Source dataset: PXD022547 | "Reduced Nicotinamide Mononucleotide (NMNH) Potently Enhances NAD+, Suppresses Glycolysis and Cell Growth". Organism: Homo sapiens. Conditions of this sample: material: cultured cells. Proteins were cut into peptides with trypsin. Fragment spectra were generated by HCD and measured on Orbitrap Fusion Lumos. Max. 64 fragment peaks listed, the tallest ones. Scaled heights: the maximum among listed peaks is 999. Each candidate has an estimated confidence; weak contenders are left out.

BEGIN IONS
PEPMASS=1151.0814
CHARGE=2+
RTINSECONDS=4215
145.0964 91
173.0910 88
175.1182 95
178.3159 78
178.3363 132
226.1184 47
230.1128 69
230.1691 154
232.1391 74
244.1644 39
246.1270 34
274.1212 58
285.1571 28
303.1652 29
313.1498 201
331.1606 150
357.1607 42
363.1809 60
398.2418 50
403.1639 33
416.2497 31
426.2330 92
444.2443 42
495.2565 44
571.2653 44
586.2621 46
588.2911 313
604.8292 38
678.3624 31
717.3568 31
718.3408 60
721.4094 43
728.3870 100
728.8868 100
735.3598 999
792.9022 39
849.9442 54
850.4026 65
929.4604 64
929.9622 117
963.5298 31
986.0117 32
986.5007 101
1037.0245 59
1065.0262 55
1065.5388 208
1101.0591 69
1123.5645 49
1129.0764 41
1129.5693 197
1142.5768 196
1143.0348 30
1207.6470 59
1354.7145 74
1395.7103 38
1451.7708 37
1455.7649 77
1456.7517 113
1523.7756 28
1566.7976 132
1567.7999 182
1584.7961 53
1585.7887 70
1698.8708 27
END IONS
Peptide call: TAGTIC[Carbamidomethyl]LETFK[TMT6plex]DFPQMGR, 0.99
Calculated mass: 2300.1496 Da; Share of listed intensity explained: 74%; Bonds covered: 14 of 17; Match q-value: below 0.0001; Stretches of unproven order: T1-A2, C6-L7, P14-Q15
Labelled peaks: y6 (735.3598), y5 (588.2911), b4-H2O (313.1498), p-NH3²⁺ (1142.5768), b12 iso1 (1567.7999), cleaved tag (230.1691), b4 (331.1606), b12 (1566.7976), y13²⁺ iso1 (929.9622), y10²⁺ iso1 (728.8868), y10²⁺ (728.3870), y1 (175.1182), b5-H2O (426.2330), a2 (145.0964), b2 (173.0910), y10 (1455.7649), y2 (232.1391), y9 (1354.7145), y11 iso1 (1585.7887), b3 (230.1128), y13²⁺ (929.4604), y3 (363.1809), y6-NH3 (718.3408), y8 (1207.6470), int. IC[Carbamidomethyl] (274.1212), y16²⁺ (1065.0262), y11 (1584.7961), int. PQ (226.1184), b6-H2O (586.2621), y5-NH3 (571.2653), int. TFK[TMT6plex]D (721.4094), b5 (444.2443), int. PQM (357.1607), y11²⁺ (792.9022), b11 (1451.7708), int. IC[Carbamidomethyl]-CO (246.1270), int. C[Carbamidomethyl]LE (403.1639), y14²⁺ (986.0117), a5 (416.2497), b7 (717.3568), a4 (303.1652)